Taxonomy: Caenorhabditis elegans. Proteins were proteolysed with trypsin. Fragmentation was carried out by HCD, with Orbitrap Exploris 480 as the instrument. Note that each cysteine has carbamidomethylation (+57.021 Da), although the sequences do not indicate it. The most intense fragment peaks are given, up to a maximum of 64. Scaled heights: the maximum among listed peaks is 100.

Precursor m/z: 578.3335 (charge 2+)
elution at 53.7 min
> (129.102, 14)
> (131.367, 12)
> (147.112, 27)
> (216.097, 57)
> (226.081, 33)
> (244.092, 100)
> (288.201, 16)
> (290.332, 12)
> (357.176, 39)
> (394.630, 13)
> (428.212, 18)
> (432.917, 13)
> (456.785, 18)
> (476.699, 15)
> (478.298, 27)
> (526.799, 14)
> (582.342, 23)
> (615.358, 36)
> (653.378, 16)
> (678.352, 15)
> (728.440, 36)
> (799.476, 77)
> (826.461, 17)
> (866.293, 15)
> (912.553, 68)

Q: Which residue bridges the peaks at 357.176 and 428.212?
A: The residue mass of alanine (A) is 71.037, which matches the gap of 71.036.

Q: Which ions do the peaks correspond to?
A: 129.10 y1-H2O, 147.11 y1, 216.10 a2, 226.08 b2-H2O, 244.09 b2, 357.18 b3, 428.21 b4, 456.79 y8^2, 478.30 y4, 615.36 y5, 678.35 b6, 728.44 y6, 799.48 y7, 912.55 y8

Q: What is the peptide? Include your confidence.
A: {"NELALHFLAK": "90%"}

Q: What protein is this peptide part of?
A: T-complex protein 1 subunit delta (cct-4, P47208), residues 310 to 319.

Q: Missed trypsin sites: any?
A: Zero.

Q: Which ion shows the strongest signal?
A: m/z 244.092: b2, the first 2 residues (NE), charge 1+.